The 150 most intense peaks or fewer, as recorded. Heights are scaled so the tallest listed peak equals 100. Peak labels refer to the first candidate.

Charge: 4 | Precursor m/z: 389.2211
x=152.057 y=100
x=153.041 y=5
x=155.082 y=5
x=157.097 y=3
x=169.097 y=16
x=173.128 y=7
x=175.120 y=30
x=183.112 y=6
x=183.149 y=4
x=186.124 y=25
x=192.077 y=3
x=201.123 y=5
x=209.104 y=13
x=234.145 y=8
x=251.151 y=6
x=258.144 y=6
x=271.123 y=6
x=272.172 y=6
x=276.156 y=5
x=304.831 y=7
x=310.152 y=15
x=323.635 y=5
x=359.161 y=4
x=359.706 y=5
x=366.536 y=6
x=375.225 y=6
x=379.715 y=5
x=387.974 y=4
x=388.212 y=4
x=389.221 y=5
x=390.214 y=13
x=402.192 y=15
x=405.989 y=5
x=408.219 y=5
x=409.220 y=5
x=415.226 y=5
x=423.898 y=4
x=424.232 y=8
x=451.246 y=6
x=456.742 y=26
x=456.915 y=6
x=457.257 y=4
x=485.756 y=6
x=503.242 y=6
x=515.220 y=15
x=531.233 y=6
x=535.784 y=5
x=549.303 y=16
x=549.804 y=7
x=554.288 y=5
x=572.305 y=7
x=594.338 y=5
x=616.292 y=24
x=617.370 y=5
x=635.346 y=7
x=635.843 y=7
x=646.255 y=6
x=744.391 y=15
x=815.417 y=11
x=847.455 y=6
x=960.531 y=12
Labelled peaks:
b2	186.12
y10^2+	549.30
b2-17	169.10
int. TAH	310.15
y9	960.53
y8^2+	424.23
y12^2+	635.35
y10^2+ 13C	549.80
y12^2+ 13C	635.84
y3	375.23
y2-18	258.14
y8	847.46
y10^3+	366.54
p^4+	389.22
b6	594.34
y7^2+	359.71
y8-18^2+	415.23
y2	276.16
y6	617.37
int. VTAH	409.22
y12^3+	423.90
Possible peptides:
- GKVTAHIETGGKVEK - 0.99
Modifications: none; Calculated monoisotopic mass: 1552.8573 Da; Explained intensity: 29%; Precursor neutral mass: 1552.855 Da

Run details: Organisms in this study: Alteromonas macleodii and Ruegeria pomeroyi DSS-3. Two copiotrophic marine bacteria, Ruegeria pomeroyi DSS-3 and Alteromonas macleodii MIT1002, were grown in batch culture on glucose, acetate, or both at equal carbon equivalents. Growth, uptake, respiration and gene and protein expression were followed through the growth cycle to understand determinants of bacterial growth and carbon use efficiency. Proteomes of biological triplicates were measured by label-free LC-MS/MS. Sample conditions: strain: DSS-3; material: cells; medium: glucose + acetate. Proteins were proteolysed with trypsin. The mass spectrometer used for acquisition was Orbitrap Fusion.